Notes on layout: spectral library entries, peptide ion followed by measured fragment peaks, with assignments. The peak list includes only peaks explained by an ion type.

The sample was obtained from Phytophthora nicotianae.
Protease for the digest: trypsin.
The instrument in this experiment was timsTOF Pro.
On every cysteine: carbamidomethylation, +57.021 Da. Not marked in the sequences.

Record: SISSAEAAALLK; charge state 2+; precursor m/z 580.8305
270.144 13 b3-H2O
357.179 12 b4-H2O
373.285 29 y3
444.319 47 y4
515.354 77 y5
586.397 113 y6
646.304 10 b7
697.437 28 y7-H2O
715.436 293 y7
786.475 320 y8
855.505 24 y9-H2O
873.508 337 y9
942.526 88 y10-H2O
960.541 999 y10
Estimated confidence: 0.99

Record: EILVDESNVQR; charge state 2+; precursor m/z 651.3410
215.140 33 a2
243.135 61 b2
303.176 17 y2
338.210 62 b3-H2O
356.221 74 b3
402.242 15 y3
427.290 13 a4
437.279 41 b4-H2O
455.289 57 b4
516.290 45 y4
552.302 34 b5-H2O
570.316 16 b5
603.325 165 y5
681.352 20 b6-H2O
714.355 23 y6-H2O
732.366 246 y6
829.379 61 y7-H2O
830.369 14 y7-NH3
847.394 999 y7
928.444 26 y8-H2O
946.461 548 y8
999.500 15 b9
1059.547 503 y9
1301.669 101 prec
Estimated confidence: 0.99

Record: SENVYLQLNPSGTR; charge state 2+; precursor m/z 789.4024
402.202 123 a4
405.213 64 int. YLQ
428.219 65 y8-NH3++
430.200 469 b4
517.274 733 y5
593.259 269 b5
631.319 510 y6
678.349 104 a6
706.343 351 b6
736.891 123 y13-H2O++
744.397 459 y7
834.415 278 b7
872.463 877 y8
947.490 67 b8
985.546 801 y9
1061.533 168 b9
1148.623 999 y10
Estimated confidence: 0.99

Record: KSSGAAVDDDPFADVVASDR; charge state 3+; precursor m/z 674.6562
286.137 49 b3-NH3
346.089 35 int. DDD
377.180 141 y3
448.218 410 y4
502.264 94 b6
547.286 541 y5
595.773 100 b12++
601.334 80 b7
631.286 179 b13++
646.352 161 y6
716.352 107 b8
738.334 85 b15++
761.383 731 y7
832.421 436 y8
928.400 42 b10-H2O
946.413 854 b10
947.430 50 y19++
979.492 264 y9
1190.539 67 b12
1376.611 999 b14
1502.668 79 y14-H2O
1574.749 134 b16
Estimated confidence: 0.99